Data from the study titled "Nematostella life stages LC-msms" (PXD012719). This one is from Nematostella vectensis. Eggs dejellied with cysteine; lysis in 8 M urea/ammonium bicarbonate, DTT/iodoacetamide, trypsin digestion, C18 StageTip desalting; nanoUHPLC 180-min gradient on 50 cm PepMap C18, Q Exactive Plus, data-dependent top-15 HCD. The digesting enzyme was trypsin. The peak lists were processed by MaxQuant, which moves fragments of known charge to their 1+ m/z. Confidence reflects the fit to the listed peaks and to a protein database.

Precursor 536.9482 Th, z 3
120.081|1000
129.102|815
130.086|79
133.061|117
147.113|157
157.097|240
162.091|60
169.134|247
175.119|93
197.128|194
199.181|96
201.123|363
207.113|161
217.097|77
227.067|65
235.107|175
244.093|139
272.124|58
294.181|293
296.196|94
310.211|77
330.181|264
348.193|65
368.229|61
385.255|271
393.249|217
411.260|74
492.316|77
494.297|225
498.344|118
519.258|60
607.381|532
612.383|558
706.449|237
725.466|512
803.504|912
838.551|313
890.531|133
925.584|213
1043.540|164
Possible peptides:
1. GVDQDGFSPVLTVFK (confidence 99%)
Mods: none | Chemical formula: C74H113N17O23 | Calculated monoisotopic mass: 1607.8195 Da | Error: +2.0 ppm | Intensity explained: 68% | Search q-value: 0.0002 | Protein's organism: Nematostella vectensis | Stretches of unproven order: G1-V2, Q4-F7
What each peak is: 120.081 immonium F; 129.102 a(2); 130.086 y(1)-NH3; 147.113 y(1); 157.097 b(2); 197.128 y(3)++; 201.123 TV internal; 207.113 FS-CO internal; 217.097 FS-H2O internal; 235.107 FS internal; 244.093 DQ internal; 272.124 b(3); 294.181 y(2); 310.211 PVL internal; 330.181 TVF-H2O internal; 348.193 TVF internal; 393.249 y(3); 411.260 PVLT internal; 494.297 y(4); 607.381 y(5); 706.449 y(6); 803.504 y(7); 890.531 y(8)